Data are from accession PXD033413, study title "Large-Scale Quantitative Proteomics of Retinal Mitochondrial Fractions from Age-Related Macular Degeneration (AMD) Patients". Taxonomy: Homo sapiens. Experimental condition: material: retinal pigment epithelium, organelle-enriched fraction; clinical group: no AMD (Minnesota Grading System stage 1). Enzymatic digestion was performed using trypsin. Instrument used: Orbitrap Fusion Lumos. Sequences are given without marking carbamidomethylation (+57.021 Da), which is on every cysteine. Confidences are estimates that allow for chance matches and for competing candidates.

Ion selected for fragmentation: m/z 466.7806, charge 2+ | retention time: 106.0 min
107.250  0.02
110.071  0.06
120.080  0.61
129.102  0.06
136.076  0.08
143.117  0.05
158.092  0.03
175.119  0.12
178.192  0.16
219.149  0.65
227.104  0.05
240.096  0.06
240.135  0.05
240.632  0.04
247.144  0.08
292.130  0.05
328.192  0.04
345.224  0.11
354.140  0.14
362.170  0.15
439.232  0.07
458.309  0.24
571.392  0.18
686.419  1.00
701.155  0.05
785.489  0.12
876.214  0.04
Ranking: {"FVDILGLR": "good, 85%", "something unlisted": "speculative, 15%"}
Monoisotopic mass: 931.5491 Da
Explained intensity: 76%
Observed mass: 931.547 Da
Residues whose order the peaks leave open: G6-L7
Peak labels:
107.250  0.02 ?
110.071  0.06 ?
120.080  0.61 imm. F
129.102  0.06 ?
136.076  0.08 ?
143.117  0.05 ?
158.092  0.03 y1-NH3
175.119  0.12 y1
178.192  0.16 ?
219.149  0.65 a2
227.104  0.05 ?
240.096  0.06 ?
240.135  0.05 ?
240.632  0.04 ?
247.144  0.08 b2
292.130  0.05 ?
328.192  0.04 ?
345.224  0.11 y3
354.140  0.14 ?
362.170  0.15 b3
439.232  0.07 ?
458.309  0.24 y4
571.392  0.18 y5
686.419  1.00 y6
701.155  0.05 ?
785.489  0.12 y7
876.214  0.04 ?